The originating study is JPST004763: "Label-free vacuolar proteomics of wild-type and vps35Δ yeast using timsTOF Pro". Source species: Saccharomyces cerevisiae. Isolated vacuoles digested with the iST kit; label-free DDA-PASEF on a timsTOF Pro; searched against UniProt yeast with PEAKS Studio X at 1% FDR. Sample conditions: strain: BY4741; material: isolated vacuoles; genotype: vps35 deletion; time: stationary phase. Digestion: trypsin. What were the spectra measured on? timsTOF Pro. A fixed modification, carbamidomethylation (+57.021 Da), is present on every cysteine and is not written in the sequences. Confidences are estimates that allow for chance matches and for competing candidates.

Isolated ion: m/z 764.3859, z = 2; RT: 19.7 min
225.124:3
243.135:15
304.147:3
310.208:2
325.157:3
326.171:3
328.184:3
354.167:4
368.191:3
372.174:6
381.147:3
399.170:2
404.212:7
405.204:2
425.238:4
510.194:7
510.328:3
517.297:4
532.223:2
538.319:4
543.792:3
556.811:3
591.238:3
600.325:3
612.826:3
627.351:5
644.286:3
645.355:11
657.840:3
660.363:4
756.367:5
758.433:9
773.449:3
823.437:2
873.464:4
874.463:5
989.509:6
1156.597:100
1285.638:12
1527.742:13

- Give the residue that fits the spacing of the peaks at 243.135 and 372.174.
  The gap comes to 129.039. The residue that fits is glutamate (E), residue mass 129.043.

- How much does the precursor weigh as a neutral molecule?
  1526.757 Da = 2 × (m/z − 1.00728).

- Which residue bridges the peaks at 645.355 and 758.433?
  The match is leucine or isoleucine (L/I): gap 113.078, residue mass 113.084.

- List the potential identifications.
  1. ELEPWDLQLQEK (confident)

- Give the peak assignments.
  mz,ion
404.212,y(3)
517.297,y(4)
645.355,y(5)
758.433,y(6)
873.464,y(7)
1156.597,y(9)
1285.638,y(10)
243.135,b(2)
372.174,b(3)
225.124,b(2)-H2O
354.167,b(3)-H2O

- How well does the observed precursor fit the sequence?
  By calculation the m/z is 764.3881, which means an error of -2.9 ppm.

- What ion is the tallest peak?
  Identity of m/z 1156.597: y(9) - the last 9 residues (PWDLQLQEK), charge 1+.

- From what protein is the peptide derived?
  Structural maintenance of chromosomes protein 4 (SMC4, Q12267), residues 557 to 568.

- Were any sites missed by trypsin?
  Missed sites: 0.